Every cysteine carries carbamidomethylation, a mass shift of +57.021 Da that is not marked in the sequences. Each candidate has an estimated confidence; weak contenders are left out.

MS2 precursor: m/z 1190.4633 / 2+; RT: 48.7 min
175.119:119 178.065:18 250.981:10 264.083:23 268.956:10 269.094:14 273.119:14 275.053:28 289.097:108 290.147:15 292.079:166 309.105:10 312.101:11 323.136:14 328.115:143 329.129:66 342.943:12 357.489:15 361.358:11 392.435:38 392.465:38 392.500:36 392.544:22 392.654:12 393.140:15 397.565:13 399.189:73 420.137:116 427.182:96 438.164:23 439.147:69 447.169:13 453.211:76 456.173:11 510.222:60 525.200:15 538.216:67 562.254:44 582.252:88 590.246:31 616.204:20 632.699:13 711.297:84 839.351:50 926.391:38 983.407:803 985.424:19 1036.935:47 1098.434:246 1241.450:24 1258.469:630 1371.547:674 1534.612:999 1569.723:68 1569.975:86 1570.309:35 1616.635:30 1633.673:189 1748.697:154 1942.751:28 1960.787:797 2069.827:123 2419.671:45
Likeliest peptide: MCQPDDVYLCDGSQEEYDR
Match confidence: firm
Also possible: none in contention
PTMs: only the fixed ones
Formula: C96H142N26O39S3
Mass error: +1.3 ppm
Backbone bonds with an ion: 16 of 18
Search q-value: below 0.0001
Order not fixed by the main ion series: M1-C2, P4-D5
Peaks accounted for: 175.119 is y1; 290.147 is y2; 453.211 is y3; 582.252 is y4; 711.297 is y5; 839.351 is y6; 926.391 is y7; 983.407 is y8; 1098.434 is y9; 1258.469 is y10; 1371.547 is y11; 1534.612 is y12; 1633.673 is y13; 1748.697 is y14; 1960.787 is y16; 292.079 is b2; 420.137 is b3; 273.119 is y2-NH3; 264.083 is a2; 289.097 is internal-CQ; 328.115 is internal-PDD; 427.182 is internal-PDDV; 456.173 is internal-QPDD; 590.246 is internal-PDDVY

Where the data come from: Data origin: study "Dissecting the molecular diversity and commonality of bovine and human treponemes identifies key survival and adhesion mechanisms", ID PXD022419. Sample conditions: organism: Treponema phagedenis; material: cell pellet. The digestion used trypsin. MS instrument: Q Exactive.